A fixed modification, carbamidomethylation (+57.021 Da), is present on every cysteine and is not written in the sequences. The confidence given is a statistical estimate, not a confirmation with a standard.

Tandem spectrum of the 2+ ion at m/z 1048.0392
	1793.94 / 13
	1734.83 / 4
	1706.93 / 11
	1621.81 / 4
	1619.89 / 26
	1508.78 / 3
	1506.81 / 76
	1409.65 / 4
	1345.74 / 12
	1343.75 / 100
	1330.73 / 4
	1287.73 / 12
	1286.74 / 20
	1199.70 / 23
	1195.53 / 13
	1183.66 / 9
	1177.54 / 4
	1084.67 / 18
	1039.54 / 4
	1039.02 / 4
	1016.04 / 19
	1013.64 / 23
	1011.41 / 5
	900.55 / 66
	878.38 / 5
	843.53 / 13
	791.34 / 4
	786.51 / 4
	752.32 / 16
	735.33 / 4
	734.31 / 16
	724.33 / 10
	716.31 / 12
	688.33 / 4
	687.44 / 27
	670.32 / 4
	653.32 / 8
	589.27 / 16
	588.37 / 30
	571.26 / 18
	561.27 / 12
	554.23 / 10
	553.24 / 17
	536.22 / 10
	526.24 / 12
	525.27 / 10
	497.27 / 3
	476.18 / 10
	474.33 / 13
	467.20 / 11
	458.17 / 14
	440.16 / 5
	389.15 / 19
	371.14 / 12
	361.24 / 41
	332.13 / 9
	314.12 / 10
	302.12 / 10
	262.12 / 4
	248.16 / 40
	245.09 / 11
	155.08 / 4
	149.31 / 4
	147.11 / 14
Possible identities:
1. GPM[Oxidation]SSLYGSDALGGVVNIITK [near certain]
PTMs: oxidation on M3; Molecular formula: C91H151N23O31S; Theoretical neutral mass: 2094.0667 Da; From protein: Colicin I receptor (cirA, P17315); Location: 138-158; Observed mass: 2094.064 Da; Stretches of unproven order: G1-P2
Peak identities: 147.11: y1, 155.08: b2, 245.09: internal PM[Oxidation], 248.16: y2, 302.12: b3, 314.12: internal PM[Oxidation]S-H2O, 332.13: internal PM[Oxidation]S, 361.24: y3, 371.14: b4-H2O, 389.15: b4, 458.17: b5-H2O, 474.33: y4, 476.18: b5, 561.27: a6, 571.26: b6-H2O, 588.37: y5, 589.27: b6, 687.44: y6, 688.33: b7-CH4SO, 724.33: a7, 734.31: b7-H2O, 752.32: b7, 786.51: y7, 791.34: b8-H2O, 843.53: y8, 900.55: y9, 1011.41: b10, 1013.64: y10, 1016.04: precursor-CH4SO 2+, 1039.02: precursor-H2O 2+, 1084.67: y11, 1195.53: b12, 1199.70: y12, 1286.74: y13, 1343.75: y14, 1506.81: y15, 1619.89: y16, 1706.93: y17, 1734.83: b18, 1793.94: y18

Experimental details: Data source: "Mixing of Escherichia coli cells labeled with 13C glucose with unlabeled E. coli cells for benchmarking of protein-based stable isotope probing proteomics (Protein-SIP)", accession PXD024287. The sample derives from Escherichia coli. Recorded for this sample: strain: K-12; material: cell pellet; medium: M9 minimal medium with glucose. Digestion protease: trypsin. Peptides were fragmented with HCD and the spectra were recorded on Q Exactive Plus.